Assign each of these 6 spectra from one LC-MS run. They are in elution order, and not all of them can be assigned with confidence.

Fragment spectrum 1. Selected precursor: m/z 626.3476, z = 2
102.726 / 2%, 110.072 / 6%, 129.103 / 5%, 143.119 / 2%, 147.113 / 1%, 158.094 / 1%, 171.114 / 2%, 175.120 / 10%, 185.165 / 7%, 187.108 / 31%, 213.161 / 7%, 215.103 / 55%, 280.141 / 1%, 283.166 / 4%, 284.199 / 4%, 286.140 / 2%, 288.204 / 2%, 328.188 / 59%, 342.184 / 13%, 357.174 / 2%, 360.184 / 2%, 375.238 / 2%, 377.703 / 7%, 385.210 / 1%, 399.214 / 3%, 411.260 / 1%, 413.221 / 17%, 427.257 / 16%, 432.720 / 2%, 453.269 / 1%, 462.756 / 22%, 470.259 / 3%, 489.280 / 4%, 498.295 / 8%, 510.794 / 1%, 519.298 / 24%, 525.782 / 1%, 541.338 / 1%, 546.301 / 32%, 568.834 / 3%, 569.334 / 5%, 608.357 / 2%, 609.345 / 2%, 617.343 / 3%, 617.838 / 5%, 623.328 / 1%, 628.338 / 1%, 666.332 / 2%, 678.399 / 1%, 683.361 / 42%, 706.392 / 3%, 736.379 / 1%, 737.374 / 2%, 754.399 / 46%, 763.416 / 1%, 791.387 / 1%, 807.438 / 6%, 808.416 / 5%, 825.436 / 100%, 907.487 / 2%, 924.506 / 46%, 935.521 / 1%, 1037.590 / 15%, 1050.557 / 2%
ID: DVLVAAHGNSLR
Estimated confidence: near certain
Calculated monoisotopic mass: 1250.6731 Da
Precursor mass error: +6.0 ppm
Cleavages seen: 11 of 11
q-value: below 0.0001
From protein: 2,3-bisphosphoglycerate-dependent phosphoglycerate mutase (gpmA, Q727C0)
Species: Nitratidesulfovibrio vulgaris
Precursor neutral mass: 1250.681 Da
Labelled peaks:
* 110.072 = immonium H
* 143.119 = internal VA-28
* 158.094 = y1-17
* 171.114 = internal VA
* 175.120 = y1
* 185.165 = internal VL-28
* 187.108 = a2
* 213.161 = internal VL
* 215.103 = b2
* 280.141 = internal AAH
* 284.199 = internal LVA
* 288.204 = y2
* 328.188 = b3
* 342.184 = y6^2+
* 375.238 = y3
* 377.703 = y7^2+
* 413.221 = y8^2+
* 427.257 = b4
* 462.756 = y9^2+
* 489.280 = y4
* 498.295 = b5
* 519.298 = y10^2+
* 541.338 = a6
* 546.301 = y5
* 568.834 = y11^2+
* 569.334 = b6
* 617.343 = p-18^2+
* 617.838 = p-17^2+
* 666.332 = y6-17
* 678.399 = a7
* 683.361 = y6
* 706.392 = b7
* 737.374 = y7-17
* 754.399 = y7
* 763.416 = b8
* 808.416 = y8-17
* 825.436 = y8
* 907.487 = y9-17
* 924.506 = y9
* 1037.590 = y10

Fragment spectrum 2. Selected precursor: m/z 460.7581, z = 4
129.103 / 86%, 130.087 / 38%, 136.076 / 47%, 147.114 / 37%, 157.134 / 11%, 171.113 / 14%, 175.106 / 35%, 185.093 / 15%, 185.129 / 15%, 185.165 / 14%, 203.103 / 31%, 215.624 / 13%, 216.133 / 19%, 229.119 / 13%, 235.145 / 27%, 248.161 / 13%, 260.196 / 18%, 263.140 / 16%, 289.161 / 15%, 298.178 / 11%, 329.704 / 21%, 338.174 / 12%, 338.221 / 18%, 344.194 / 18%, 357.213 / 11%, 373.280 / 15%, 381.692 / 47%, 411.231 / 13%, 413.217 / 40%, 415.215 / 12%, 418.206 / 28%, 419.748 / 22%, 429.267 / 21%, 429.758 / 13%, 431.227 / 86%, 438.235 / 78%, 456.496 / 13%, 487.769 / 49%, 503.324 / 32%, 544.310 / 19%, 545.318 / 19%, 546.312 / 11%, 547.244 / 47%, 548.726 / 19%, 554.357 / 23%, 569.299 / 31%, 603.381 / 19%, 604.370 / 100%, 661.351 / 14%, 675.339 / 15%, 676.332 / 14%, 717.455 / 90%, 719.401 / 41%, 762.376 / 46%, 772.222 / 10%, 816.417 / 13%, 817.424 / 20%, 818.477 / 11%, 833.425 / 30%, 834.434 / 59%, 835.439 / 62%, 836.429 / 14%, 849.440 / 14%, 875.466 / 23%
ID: KFKAEVYVLSKEEGGR
Estimated confidence: near certain
Calculated monoisotopic mass: 1838.9890 Da
Precursor mass error: +7.7 ppm
Cleavages seen: 8 of 15
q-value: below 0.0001
From protein: Elongation factor Tu (tuf, Q727D5)
Species: Nitratidesulfovibrio vulgaris
Precursor neutral mass: 1839.003 Da
Labelled peaks:
* 136.076 = immonium Y
* 235.145 = b6^3+
* 289.161 = y3
* 338.174 = y6^2+
* 381.692 = y7^2+
* 418.206 = y4
* 438.235 = y8^2+
* 456.496 = p-17^4+
* 487.769 = y9^2+
* 547.244 = y5
* 569.299 = y10^2+
* 675.339 = y6
* 762.376 = y7
* 849.440 = b7-17
* 875.466 = y8
Likely co-fragmented peptide: KSGASIDDTELIK, charge 3, m/z 459.58; its peaks: y1 147.114, b2 216.133, y2 260.196, b4 344.194, y3 373.280, b5 431.227, b6 544.310, y7 833.425

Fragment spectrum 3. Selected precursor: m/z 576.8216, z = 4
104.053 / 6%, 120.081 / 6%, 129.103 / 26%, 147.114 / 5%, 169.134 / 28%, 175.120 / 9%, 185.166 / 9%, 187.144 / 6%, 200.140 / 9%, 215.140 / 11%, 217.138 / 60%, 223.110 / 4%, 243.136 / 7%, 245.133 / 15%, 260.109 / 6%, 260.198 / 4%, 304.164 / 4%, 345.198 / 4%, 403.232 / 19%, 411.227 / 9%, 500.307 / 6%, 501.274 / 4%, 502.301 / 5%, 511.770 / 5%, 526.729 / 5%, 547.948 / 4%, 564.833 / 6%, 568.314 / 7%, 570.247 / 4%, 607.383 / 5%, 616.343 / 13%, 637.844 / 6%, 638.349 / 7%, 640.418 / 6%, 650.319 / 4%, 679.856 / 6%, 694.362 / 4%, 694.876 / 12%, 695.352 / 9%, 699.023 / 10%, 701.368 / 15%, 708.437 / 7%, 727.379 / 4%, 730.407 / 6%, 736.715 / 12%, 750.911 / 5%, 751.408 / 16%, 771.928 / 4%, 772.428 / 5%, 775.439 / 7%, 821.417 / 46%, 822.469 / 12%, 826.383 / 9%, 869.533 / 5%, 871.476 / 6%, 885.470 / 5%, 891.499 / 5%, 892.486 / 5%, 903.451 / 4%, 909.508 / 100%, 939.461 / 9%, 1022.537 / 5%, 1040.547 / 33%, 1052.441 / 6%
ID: KVLWLPGTDHAGIATQNVVER
Estimated confidence: very likely
Calculated monoisotopic mass: 2303.2386 Da
Precursor mass error: +8.1 ppm
Cleavages seen: 8 of 20
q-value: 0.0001
From protein: Valine--tRNA ligase (valS, Q72E47)
Species: Nitratidesulfovibrio vulgaris
Precursor neutral mass: 2303.257 Da
Labelled peaks:
* 175.120 = y1
* 243.136 = y4-17^2+
* 304.164 = y2
* 403.232 = y3
* 502.301 = y4
* 616.343 = y5
* 638.349 = b12^2+
* 640.418 = b5
* 727.379 = y6-17
* 730.407 = b14^2+
* 771.928 = b15-18^2+
* 772.428 = b15-17^2+

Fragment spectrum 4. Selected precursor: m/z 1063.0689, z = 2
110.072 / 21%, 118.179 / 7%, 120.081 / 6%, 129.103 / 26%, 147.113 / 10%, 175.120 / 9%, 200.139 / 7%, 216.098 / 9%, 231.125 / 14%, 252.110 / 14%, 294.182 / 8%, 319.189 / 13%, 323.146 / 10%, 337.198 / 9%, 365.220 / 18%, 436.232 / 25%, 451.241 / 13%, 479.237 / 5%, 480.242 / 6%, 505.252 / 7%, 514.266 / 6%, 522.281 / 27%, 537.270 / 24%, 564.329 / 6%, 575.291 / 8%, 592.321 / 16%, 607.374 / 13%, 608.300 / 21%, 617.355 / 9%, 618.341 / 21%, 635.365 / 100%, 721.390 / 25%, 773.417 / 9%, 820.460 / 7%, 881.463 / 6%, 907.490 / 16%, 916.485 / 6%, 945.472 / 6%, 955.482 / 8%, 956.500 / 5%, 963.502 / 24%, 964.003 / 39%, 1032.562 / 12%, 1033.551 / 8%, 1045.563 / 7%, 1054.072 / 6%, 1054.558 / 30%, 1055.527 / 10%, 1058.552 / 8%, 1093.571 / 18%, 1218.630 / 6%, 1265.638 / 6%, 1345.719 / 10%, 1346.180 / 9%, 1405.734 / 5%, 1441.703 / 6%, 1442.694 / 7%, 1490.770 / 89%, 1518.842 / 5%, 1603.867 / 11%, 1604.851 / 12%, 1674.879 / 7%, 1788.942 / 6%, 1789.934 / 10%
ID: AKHNALPNSVWSVLAGDAFK
Estimated confidence: near certain
Calculated monoisotopic mass: 2124.1116 Da
Precursor mass error: +5.5 ppm
Cleavages seen: 15 of 19
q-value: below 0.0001
From protein: Amino acid ABC transporter, periplasmic-binding protein (DVU_0712, Q72E67)
Species: Nitratidesulfovibrio vulgaris
Precursor neutral mass: 2124.123 Da
Labelled peaks:
* 110.072 = immonium H
* 120.081 = immonium F
* 129.103 = y1-18
* 147.113 = y1
* 200.139 = b2
* 252.110 = internal HN
* 294.182 = y2
* 319.189 = b3-18
* 323.146 = internal HNA
* 337.198 = b3
* 365.220 = y3
* 436.232 = internal HNAL
* 451.241 = b4
* 480.242 = y4
* 505.252 = b5-17
* 522.281 = b5
* 537.270 = y5
* 607.374 = a6
* 608.300 = y6
* 617.355 = b6-18
* 618.341 = b6-17
* 635.365 = b6
* 721.390 = y7
* 820.460 = y8
* 907.490 = y9
* 916.485 = b18^2+
* 963.502 = y18^2+
* 964.003 = y18^2+ M+1
* 1032.562 = b10
* 1054.072 = p-18^2+
* 1054.558 = p-17^2+
* 1093.571 = y10
* 1218.630 = b11
* 1490.770 = y14
* 1603.867 = y15
* 1674.879 = y16
* 1788.942 = y17
* 1789.934 = y17 M+1

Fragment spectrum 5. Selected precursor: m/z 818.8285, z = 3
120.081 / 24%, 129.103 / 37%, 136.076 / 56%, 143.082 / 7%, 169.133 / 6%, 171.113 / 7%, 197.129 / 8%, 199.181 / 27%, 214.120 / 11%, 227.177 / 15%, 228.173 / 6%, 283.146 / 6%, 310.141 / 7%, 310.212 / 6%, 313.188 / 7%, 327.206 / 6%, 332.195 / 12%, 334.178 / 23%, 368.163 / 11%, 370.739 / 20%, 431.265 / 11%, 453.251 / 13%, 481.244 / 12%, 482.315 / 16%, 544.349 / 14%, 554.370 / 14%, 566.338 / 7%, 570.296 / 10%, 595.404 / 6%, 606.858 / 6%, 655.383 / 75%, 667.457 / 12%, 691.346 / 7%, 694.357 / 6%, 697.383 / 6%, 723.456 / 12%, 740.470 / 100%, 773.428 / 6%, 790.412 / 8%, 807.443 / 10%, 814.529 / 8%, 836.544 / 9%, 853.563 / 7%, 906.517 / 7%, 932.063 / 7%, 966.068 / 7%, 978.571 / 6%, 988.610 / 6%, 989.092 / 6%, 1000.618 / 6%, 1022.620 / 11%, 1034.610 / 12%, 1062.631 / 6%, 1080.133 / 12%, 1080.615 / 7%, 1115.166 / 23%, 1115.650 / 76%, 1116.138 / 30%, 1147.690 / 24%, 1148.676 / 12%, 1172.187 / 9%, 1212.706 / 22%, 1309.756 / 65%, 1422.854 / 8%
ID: LIADLNVRPDIDGILLQLPLPR
Estimated confidence: toss-up
Precursor neutral mass: 2453.464 Da
Labelled peaks:
* 199.181 = a2
* 227.177 = b2
* 482.315 = y4
* 595.404 = y5
* 723.456 = y6
* 836.544 = y7
* 978.571 = b18-17^2+
Likely co-fragmented peptide: IGYFLNVVKLPPDFIPVLVGQK, charge 3, m/z 819.49; its peaks: b2 171.113, y3 332.195, b3 334.178, y4 431.265, y5 544.349, y7 740.470, y8 853.563, b8 906.517, b9 1034.610, y10 1115.650, y11 1212.706, y13 1422.854

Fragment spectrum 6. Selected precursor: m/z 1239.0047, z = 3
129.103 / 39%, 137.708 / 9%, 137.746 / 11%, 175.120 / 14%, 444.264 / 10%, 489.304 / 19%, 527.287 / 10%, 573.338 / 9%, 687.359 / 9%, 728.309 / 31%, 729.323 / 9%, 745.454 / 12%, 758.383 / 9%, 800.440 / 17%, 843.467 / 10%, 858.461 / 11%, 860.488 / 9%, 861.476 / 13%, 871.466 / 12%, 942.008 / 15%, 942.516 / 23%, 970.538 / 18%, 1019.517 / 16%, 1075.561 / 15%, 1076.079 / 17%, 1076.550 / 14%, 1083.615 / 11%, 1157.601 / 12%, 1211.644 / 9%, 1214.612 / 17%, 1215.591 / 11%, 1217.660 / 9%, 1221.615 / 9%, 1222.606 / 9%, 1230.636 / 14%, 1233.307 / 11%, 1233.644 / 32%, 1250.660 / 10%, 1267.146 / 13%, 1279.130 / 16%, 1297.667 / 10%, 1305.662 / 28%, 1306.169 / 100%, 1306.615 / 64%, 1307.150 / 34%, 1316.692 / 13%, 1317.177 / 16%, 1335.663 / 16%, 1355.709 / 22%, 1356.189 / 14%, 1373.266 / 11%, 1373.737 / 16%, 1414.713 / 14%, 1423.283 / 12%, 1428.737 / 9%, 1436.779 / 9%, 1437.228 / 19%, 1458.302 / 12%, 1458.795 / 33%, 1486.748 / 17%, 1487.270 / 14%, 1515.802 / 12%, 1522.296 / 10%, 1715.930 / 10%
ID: KAMLQDIAVLTGGQVVSEDMGIKLENISVADLGTAK
Estimated confidence: very likely
Calculated monoisotopic mass: 3713.9583 Da
Precursor mass error: +9.1 ppm
Cleavages seen: 10 of 35
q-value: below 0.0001
From protein: Chaperonin GroEL (groEL, Q72AL6)
Species: Nitratidesulfovibrio vulgaris
Precursor neutral mass: 3713.992 Da
Labelled peaks:
* 129.103 = y1-18
* 444.264 = b4
* 489.304 = y5
* 687.359 = b6
* 800.440 = b7
* 843.467 = y9-18
* 861.476 = y9
* 871.466 = b8
* 970.538 = b9
* 1083.615 = b10
* 1217.660 = y12
* 1233.307 = p-17^3+
* 1233.644 = p-17^3+ M+1
* 1305.662 = b25-17^2+
* 1316.692 = y26^2+
* 1458.302 = y29^2+
* 1458.795 = y14

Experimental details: Species in the dataset: Nitratidesulfovibrio vulgaris str. Hildenborough and Methanococcus maripaludis S2. The sample: material: whole cells; medium: CCMA medium, anaerobic, 37 °C; time: stationary phase. The proteins were cleaved with trypsin. MS2 spectra: HCD, acquired on Orbitrap Exploris 480.